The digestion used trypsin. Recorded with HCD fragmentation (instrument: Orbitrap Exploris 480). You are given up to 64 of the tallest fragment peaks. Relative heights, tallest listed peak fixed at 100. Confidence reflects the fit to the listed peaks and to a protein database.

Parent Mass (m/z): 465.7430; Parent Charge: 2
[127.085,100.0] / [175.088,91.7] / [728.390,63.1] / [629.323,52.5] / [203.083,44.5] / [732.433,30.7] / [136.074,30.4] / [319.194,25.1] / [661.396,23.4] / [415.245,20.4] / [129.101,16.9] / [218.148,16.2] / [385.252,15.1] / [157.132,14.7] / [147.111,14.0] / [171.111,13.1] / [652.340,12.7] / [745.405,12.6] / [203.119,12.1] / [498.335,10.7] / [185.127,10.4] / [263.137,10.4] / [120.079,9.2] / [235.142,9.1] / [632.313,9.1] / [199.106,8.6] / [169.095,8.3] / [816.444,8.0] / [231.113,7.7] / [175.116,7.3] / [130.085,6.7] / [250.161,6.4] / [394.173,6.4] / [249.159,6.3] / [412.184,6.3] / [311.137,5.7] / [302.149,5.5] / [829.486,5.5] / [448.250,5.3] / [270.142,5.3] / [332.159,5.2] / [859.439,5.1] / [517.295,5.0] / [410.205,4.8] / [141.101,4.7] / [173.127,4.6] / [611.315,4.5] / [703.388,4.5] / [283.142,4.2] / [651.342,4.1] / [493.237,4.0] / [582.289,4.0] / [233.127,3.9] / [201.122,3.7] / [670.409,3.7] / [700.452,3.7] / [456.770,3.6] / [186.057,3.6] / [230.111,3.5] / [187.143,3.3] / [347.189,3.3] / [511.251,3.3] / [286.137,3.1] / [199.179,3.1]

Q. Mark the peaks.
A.
ion	m/z
y1 +K	147.111
y2 +A	218.148
y3 +T	319.194
y5 +YF	629.323
y6 +V	728.390
b2 +AM	203.083
b3 +V	302.149
y1-H2O	129.101
y1-NH3	130.085
y2-NH3	201.122
y4-H2O	448.250
y5-H2O	611.315
a2	175.088
internal MV-CO	203.119
internal MV	231.113
internal VY-CO	235.142
internal VY	263.137
internal YF-CO	283.142
internal YF	311.137
internal MVY	394.173
internal VYF	410.205
internal YFT	412.184
internal VYFT	511.251
immonium F	120.079
immonium Y	136.074

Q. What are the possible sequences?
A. AMVYFTAK, 99%
Likely co-fragmented peptide: TPAYIPIR, charge 2, m/z 465.77; its peaks: y1 175.116, b2 199.106, b3 270.142, y3 385.252, y4 498.335, y5 661.396, y6 732.433, y7 829.486